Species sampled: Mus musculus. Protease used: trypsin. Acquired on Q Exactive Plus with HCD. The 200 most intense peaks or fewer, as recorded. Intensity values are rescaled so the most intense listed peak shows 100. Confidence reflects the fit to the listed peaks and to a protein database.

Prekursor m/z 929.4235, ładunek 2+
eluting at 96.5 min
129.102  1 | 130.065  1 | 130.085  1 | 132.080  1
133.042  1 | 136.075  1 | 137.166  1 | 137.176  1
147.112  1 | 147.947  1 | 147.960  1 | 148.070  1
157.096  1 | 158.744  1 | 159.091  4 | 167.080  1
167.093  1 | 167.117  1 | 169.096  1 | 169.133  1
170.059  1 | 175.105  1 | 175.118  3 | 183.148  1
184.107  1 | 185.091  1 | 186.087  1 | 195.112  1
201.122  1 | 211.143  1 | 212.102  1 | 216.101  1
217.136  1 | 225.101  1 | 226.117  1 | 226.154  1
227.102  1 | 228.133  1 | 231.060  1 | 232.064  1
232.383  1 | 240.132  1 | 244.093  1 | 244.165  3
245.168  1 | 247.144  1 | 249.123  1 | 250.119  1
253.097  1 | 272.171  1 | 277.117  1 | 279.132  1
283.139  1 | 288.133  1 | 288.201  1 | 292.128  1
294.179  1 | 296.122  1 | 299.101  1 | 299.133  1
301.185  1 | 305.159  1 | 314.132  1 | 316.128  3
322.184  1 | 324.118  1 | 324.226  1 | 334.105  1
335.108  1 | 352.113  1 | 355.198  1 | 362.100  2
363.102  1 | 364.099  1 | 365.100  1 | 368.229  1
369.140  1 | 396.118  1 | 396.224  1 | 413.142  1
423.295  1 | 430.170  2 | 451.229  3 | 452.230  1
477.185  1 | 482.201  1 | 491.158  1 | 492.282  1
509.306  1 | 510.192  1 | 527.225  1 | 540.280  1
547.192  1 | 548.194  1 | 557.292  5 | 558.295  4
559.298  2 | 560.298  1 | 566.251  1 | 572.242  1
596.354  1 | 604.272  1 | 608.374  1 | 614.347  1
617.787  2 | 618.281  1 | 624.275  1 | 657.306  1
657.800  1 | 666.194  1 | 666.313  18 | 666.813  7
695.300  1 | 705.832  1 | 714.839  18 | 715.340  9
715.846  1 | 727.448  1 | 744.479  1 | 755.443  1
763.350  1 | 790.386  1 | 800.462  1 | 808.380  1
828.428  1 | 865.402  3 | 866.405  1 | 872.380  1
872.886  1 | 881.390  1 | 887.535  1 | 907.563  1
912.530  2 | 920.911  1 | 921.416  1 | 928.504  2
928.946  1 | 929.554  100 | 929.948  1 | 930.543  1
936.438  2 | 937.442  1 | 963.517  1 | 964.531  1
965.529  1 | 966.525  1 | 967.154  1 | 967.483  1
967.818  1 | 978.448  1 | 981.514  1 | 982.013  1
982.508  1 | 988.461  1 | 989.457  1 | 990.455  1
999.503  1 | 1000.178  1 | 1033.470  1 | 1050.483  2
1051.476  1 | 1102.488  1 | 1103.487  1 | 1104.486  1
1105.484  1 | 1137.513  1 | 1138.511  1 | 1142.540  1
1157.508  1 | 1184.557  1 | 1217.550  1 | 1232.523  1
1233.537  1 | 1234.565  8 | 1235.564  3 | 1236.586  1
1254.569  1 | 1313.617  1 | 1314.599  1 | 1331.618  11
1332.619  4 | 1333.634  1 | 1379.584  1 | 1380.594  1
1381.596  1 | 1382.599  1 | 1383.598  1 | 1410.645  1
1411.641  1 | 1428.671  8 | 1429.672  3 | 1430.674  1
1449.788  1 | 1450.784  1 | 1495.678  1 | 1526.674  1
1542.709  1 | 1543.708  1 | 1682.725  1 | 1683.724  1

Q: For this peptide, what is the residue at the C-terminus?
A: Residue: arginine (R).

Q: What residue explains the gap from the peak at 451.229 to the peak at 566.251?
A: The residue matching the gap of 115.022 is aspartate (D), residue mass 115.027.

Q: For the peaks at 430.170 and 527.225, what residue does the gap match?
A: The gap comes to 97.055. The residue that fits is proline (P), residue mass 97.053.

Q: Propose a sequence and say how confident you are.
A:
#1 WENPPPSNAGLEDFER (near certain)

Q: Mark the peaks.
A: 175.12 (y1), 451.23 (y3), 566.25 (y4), 695.30 (y5), 808.38 (y6), 865.40 (y7), 936.44 (y8), 1050.48 (y9), 1137.51 (y10), 1234.57 (y11), 617.79 (y11²⁺), 1331.62 (y12), 666.31 (y12²⁺), 1428.67 (y13), 714.84 (y13²⁺), 1542.71 (y14), 316.13 (b2), 430.17 (b3), 527.23 (b4), 624.28 (b5), 1217.55 (y11-NH3), 1313.62 (y12-H2O), 1314.60 (y12-NH3), 657.31 (y12-H2O²⁺), 657.80 (y12-NH3²⁺), 1411.64 (y13-NH3), 705.83 (y13-H2O²⁺), 763.35 (y14-NH3²⁺), 413.14 (b3-NH3), 510.19 (b4-NH3), 288.13 (a2), 920.91 (precursor-NH3²⁺), 157.10 (internal PS-CO), 167.08 (internal PS-H2O), 167.12 (internal PP-CO), 184.11 (internal NP-CO), 185.09 (internal PS), 186.09 (internal NA), 195.11 (internal PP), 212.10 (internal NP), 244.09 (internal EN), 249.12 (internal FE-CO), 277.12 (internal FE), 299.13 (internal PSN), 540.28 (internal PSNAGL), 159.09 (immonium W), 452.23 (y3 13C), 666.81 (y12²⁺ 13C), 715.34 (y13²⁺ 13C), 715.85 (y13²⁺ 13C2), 866.41 (y7 13C), 921.42 (precursor-NH3²⁺ 13C), 937.44 (y8 13C), 1138.51 (y10 13C), 1235.56 (y11 13C), 1332.62 (y12 13C), 1333.63 (y12 13C2), 1429.67 (y13 13C), 1430.67 (y13 13C2), 1543.71 (y14 13C)

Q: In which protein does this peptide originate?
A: cAMP-dependent protein kinase catalytic subunit beta (Prkacb, P68181), residues 31 to 46.

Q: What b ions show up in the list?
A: b2, b3, b4 and b5.

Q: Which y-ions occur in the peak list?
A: y1, y3, y4, y5, y6, y7, y8, y9, y10, y11, y12, y13 and y14.

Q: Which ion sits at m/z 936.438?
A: The m/z 936.438 peak is y8, meaning the last 8 residues (AGLEDFER), charge 1+.